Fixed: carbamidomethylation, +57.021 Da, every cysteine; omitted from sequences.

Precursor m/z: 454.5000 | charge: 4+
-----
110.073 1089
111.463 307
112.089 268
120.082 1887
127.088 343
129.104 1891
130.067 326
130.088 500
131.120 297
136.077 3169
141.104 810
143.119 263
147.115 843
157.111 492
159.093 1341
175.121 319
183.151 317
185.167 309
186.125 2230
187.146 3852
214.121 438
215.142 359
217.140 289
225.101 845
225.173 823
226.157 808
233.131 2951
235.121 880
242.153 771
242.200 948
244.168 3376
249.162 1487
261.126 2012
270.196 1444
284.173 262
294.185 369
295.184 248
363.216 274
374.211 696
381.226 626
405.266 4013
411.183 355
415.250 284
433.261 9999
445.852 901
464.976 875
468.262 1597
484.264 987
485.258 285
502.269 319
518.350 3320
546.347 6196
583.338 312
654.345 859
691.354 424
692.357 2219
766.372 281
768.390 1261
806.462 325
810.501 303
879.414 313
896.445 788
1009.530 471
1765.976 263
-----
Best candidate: RIYLPYLQNWSHPK
How sure: very high, 99%
Modifications: none; Formula: C87H127N23O20; Intensity explained: 71%; Bond coverage: 11 of 13; Species: Homo sapiens; Observed mass: 1813.971 Da
Identified fragments: b3 433.26; b4 546.35; a3 405.27; y2 244.17; a4 518.35; Y immonium 136.08; internal PY-CO 233.13; internal PY 261.13; y1-H2O 129.10; y4 468.26; b2 270.20; W immonium 159.09; y6 768.39; H immonium 110.07; a2 242.20; internal HP 235.12; y5 654.35; internal SH 225.10; y1 147.12; y2-H2O 226.16; y7 896.45; internal LQ 242.15; internal YLP 374.21; y3 381.23; y1-NH3 130.09; y8 1009.53; internal WSH 411.18; b2-NH3 2+ 127.09; b6 806.46; internal PYLQ 502.27; y7-NH3 879.41; b3-H2O 415.25; y3-H2O 363.22; R-NH3 immonium 112.09

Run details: The sample was taken from Homo sapiens. Ion dissociation was performed by HCD.